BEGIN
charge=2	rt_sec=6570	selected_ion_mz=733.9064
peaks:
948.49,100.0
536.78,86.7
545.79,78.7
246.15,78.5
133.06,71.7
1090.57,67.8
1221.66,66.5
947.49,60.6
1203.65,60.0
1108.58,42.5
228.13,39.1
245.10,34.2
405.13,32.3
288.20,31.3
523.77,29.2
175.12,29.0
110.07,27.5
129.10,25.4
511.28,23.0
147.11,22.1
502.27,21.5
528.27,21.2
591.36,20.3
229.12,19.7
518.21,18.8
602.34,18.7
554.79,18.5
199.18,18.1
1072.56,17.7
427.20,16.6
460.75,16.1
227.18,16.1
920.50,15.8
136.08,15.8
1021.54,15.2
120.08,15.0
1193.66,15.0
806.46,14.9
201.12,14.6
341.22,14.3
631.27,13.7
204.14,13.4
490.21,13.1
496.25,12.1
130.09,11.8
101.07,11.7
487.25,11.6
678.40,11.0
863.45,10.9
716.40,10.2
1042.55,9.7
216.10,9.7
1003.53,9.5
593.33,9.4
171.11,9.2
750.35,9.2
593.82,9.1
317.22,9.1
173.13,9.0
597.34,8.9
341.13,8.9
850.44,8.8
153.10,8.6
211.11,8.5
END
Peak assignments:
- 133.06: y1 +N
- 246.15: y2 +I
- 228.13: b2 +VQ
- 341.22: b3 +L
- 591.36: b5 +LH
- 678.40: b6 +S
- 806.46: b7 +Q
- 920.50: b8 +N
- 460.75: b8^2+
- 1021.54: b9 +T
- 511.28: b9^2+
- 1108.58: b10 +S
- 554.79: b10^2+
- 1221.66: b11 +L
- 229.12: y2-17
- 211.11: b2-17
- 1003.53: b9-18
- 502.27: b9-18^2+
- 1090.57: b10-18
- 545.79: b10-18^2+
- 1203.65: b11-18
- 602.34: b11-18^2+
- 1193.66: a11
- 173.13: SL-28 internal
- 199.18: LL-28 internal
- 201.12: SL internal
- 216.10: SQ internal
- 227.18: LL internal
- 101.07: imm(Q)
- 110.07: imm(H)
Proposed sequence: VQLLHSQNTSLIN
Certainty: 99%
Modifications: none; Calculated mass: 1465.7889 Da; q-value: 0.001; Termini: one end was not made by the enzyme; Stretches of unproven order: V1-Q2, L4-H5

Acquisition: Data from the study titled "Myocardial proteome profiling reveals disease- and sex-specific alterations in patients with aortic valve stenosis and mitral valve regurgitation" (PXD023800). Source species: Homo sapiens. The sample: run type: pooled QC; method: Q Exactive HF-X, label-free data-dependent acquisition, unfractionated. Cleavage enzyme: trypsin. Fragmentation mode: HCD.